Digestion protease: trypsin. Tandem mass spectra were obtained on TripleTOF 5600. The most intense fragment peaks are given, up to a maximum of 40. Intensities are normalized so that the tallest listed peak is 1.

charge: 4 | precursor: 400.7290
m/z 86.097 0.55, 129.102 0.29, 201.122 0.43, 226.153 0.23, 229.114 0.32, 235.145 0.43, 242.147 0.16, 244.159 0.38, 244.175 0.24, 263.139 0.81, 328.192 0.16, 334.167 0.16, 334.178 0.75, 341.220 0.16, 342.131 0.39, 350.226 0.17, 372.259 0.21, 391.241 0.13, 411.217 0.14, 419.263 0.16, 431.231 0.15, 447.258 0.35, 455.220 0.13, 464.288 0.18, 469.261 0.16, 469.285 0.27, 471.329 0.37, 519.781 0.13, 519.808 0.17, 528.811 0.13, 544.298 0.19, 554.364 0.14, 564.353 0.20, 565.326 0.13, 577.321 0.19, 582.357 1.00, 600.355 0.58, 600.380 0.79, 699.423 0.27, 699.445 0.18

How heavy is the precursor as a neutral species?
By the relation M = (m/z − 1.00728) × 4, M is 1598.887 Da.

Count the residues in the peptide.
The peptide is 14 residues long.

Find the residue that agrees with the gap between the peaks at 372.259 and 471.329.
A difference of 99.070 is observed; it matches valine (V), residue mass 99.068.

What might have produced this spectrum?
VYALPEDLVEVKPK
Conf.: almost certain

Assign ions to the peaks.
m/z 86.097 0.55 immonium L/I, 129.102 0.29 y1-H2O, 201.122 0.43 unknown, 226.153 0.23 unknown, 229.114 0.32 unknown, 235.145 0.43 a2, 242.147 0.16 unknown, 244.159 0.38 unknown, 244.175 0.24 unknown, 263.139 0.81 b2, 328.192 0.16 unknown, 334.167 0.16 unknown, 334.178 0.75 b3, 341.220 0.16 y6-H2O^2, 342.131 0.39 PED internal, 350.226 0.17 y6^2, 372.259 0.21 y3, 391.241 0.13 unknown, 411.217 0.14 unknown, 419.263 0.16 unknown, 431.231 0.15 unknown, 447.258 0.35 b4, 455.220 0.13 unknown, 464.288 0.18 y8^2, 469.261 0.16 unknown, 469.285 0.27 unknown, 471.329 0.37 y4, 519.781 0.13 unknown, 519.808 0.17 y9-H2O^2, 528.811 0.13 y9^2, 544.298 0.19 unknown, 554.364 0.14 unknown, 564.353 0.20 unknown, 565.326 0.13 unknown, 577.321 0.19 y10^2, 582.357 1.00 y5-H2O, 600.355 0.58 unknown, 600.380 0.79 y5, 699.423 0.27 unknown, 699.445 0.18 y6